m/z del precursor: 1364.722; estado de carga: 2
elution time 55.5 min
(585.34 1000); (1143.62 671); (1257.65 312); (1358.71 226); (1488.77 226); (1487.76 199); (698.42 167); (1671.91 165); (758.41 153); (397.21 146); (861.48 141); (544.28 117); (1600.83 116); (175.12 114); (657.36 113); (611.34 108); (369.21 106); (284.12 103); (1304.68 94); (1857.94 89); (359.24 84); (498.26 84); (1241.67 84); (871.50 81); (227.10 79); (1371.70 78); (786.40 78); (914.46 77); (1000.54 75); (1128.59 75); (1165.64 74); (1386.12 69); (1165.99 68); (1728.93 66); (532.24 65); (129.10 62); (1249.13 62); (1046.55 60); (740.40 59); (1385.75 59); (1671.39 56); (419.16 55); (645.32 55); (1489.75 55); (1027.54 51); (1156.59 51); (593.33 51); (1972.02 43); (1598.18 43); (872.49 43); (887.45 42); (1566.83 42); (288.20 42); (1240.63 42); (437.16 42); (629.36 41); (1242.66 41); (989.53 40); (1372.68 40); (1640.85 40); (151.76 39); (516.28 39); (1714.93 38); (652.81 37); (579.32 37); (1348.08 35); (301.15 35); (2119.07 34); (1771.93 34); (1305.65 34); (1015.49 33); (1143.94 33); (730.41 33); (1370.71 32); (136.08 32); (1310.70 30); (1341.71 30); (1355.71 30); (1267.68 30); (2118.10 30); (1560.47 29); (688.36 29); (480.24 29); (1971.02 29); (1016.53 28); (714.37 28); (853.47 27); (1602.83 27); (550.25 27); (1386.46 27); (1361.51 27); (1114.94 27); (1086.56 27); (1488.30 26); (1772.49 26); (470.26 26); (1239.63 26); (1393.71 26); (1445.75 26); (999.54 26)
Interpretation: ITPEGIFIEQLETNPGQYIPEALR, near certain, 99%
Mods: none | Calculated monoisotopic mass: 2727.4119 Da | Explained intensity: 66% | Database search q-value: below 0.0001 | From protein: Fumarate hydratase class I (Amuc_2144, B2UPS4) | Residues: 328-351 | Species: Akkermansia muciniphila | Measured neutral mass: 2727.429 Da | Order not shown by the fragments: I1-G5, P20-E21
Explained peaks:
m/z 585.34: y5
m/z 1143.62: y10
m/z 1257.65: y11
m/z 1358.71: y12
m/z 1488.77: y13 isotope
m/z 1487.76: y13
m/z 698.42: y6
m/z 758.41: b7
m/z 397.21: PEGI internal
m/z 861.48: y7
m/z 544.28: PEGIF internal
m/z 1600.83: y14
m/z 175.12: y1
m/z 657.36: PEGIFI internal
m/z 611.34: b6
m/z 284.12: PEG internal
m/z 1857.94: y16
m/z 359.24: y3
m/z 498.26: b5
m/z 1241.67: b11
m/z 871.50: b8
m/z 227.10: PE internal
m/z 1000.54: b9
m/z 1128.59: b10
m/z 1249.13: y22-17^2
m/z 1046.55: y9
m/z 740.40: b7-18
m/z 593.33: b6-18
m/z 1972.02: y17 isotope
m/z 288.20: y2
m/z 1240.63: y11-17
m/z 989.53: y8
m/z 730.41: a7
m/z 1370.71: b12
m/z 136.08: Imm-Y
m/z 1355.71: precursor-18^2
m/z 2118.10: y18
m/z 480.24: b5-18
m/z 1971.02: y17
m/z 853.47: b8-18
m/z 470.26: a5
m/z 1239.63: y11-18

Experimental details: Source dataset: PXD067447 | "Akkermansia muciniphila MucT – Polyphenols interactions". The sample originates from Akkermansia muciniphila ATCC BAA-835. Sample conditions: strain: MucT (ATCC BAA-835); material: cells; medium: basal medium; treatment: vehicle control; time: 12 h. The digest was prepared with trypsin. The fragmentation method was HCD, and the measurements were made on Orbitrap Exploris 480.